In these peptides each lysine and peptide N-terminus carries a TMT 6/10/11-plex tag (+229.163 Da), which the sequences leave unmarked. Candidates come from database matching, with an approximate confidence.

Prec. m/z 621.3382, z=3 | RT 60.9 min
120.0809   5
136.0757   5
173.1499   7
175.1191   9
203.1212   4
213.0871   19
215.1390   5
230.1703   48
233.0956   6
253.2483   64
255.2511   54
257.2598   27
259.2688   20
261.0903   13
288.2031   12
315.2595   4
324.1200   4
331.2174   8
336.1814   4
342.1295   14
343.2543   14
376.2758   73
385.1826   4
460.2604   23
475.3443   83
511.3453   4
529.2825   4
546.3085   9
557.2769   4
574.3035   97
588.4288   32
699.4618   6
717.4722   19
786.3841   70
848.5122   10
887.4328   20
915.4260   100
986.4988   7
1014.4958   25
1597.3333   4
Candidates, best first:
- TENPDEVMEIVK	99%
Mods: only the fixed ones; Formula: C75[13C]8H138N16[15N]2O27S; Calculated mass: 1860.9909 Da; Precursor error: +1.0 ppm; Explained intensity: 74%; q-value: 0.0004; Protein match: Eukaryotic translation initiation factor 3 subunit M (KIW84_011694, A0A9D5BFP1); Protein positions: 90-101
Fragment ions: 213.09 = internal PD | 230.17 = whole tag | 233.10 = internal ME-28 | 261.09 = internal ME | 324.12 = internal PDE-18 | 331.22 = b1 | 342.13 = internal PDE | 376.28 = y1 | 460.26 = b2 | 475.34 = y2 | 546.31 = a3 | 557.28 = b3-17 | 574.30 = b3 | 588.43 = y3 | 699.46 = y4-18 | 717.47 = y4 | 786.38 = b5 | 848.51 = y5 | 887.43 = a6 | 915.43 = b6 | 986.50 = a7 | 1014.50 = b7

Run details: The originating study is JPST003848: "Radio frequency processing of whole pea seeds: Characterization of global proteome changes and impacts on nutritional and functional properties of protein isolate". Origin (species): Lathyrus oleraceus subsp. oleraceus. Sample details: material: seed protein isolate. Peptides were generated by digestion with trypsin. Spectrometer: Q Exactive.